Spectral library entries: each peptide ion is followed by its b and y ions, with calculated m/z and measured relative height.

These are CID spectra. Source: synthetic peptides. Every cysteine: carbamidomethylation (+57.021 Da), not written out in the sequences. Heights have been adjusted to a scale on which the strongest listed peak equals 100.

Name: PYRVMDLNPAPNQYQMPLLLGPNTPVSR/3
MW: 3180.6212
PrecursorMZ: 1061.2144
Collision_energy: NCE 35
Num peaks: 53
417.224 2 b3+
458.272 6 y4+
516.293 1 b4+
543.774 2 b9++
559.320 2 y5+
632.375 13 y12++
647.333 3 b5+
684.840 2 b12++
697.895 2 y13++
748.869 3 b13++
761.924 2 y14++
762.360 14 b6+
770.416 34 y7+
827.437 100 y8+
830.401 9 b14++
843.456 2 y15++
875.444 11 b7+
894.430 14 b15++
907.485 2 y16++
940.521 39 y9+
959.951 41 b16++
989.487 32 b8+
1008.477 6 b17++
1013.033 43 y18++
1048.552 1 y19++
1053.605 8 y10+
1065.019 2 b18++
1086.540 4 b9+
1097.078 29 y20++
1121.561 24 b19++
1154.099 10 y21++
1157.577 35 b10+
1166.689 3 y11+
1178.103 53 b20++
1206.614 17 b21++
1210.641 4 y22++
1254.630 3 b11+
1255.140 3 b22++
1263.742 62 y12+
1268.155 2 y23++
1312.162 4 b23++
1333.675 2 y24++
1362.685 6 b24++
1368.673 5 b12+
1394.782 13 y13+
1460.746 4 b26++
1496.731 3 b13+
1504.262 2 b27++
1522.841 5 y14+
1659.795 1 b14+
1685.904 2 y15+
1787.853 2 b15+
1918.894 4 b16+

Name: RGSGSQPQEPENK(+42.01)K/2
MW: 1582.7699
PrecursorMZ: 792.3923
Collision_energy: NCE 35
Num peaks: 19
317.218 5 y2+
358.183 2 b4+
431.261 10 y3+
445.215 4 b5+
512.744 3 b10++
560.304 1 y4+
570.288 1 y9++
573.274 38 b6+
657.357 68 y5+
670.327 2 b7+
719.339 19 b13++
798.385 6 b8+
927.428 100 b9+
1011.511 30 y8+
1024.481 2 b10+
1153.523 16 b11+
1267.566 8 b12+
1427.676 1 y13+
1437.672 6 b13+

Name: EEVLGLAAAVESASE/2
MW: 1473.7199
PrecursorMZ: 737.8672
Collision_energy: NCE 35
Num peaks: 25
235.092 15 y2+
259.092 3 b2+
306.130 1 y3+
358.161 11 b3+
393.162 13 y4+
471.245 9 b4+
522.204 58 y5+
528.266 9 b5+
621.273 91 y6+
641.350 73 b6+
692.310 74 y7+
712.388 40 b7+
763.347 46 y8+
783.425 57 b8+
834.384 100 y9+
854.462 75 b9+
947.468 8 y10+
953.530 81 b10+
1004.490 25 y11+
1082.573 27 b11+
1117.573 17 y12+
1169.605 6 b12+
1216.642 1 y13+
1240.642 21 b13+
1327.674 11 b14+

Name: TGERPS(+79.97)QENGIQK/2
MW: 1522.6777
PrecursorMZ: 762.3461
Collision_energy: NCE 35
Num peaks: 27
275.171 10 y2+
288.119 6 b3+
344.685 1 y6++
388.255 6 y3+
444.220 100 b4+
445.277 69 y4+
483.190 3 b8++
540.211 2 b9++
541.273 3 b5+
559.320 39 y5+
568.722 7 b10++
618.790 18 y10++
625.264 8 b11++
683.312 10 y11++
688.362 25 y6+
689.293 27 b12++
708.271 7 b6+
711.822 9 y12++
816.421 27 y7+
836.330 9 b7+
965.372 38 b8+
983.419 37 y8+
1079.415 12 b9+
1080.472 64 y9+
1136.437 5 b10+
1249.521 33 b11+
1377.579 13 b12+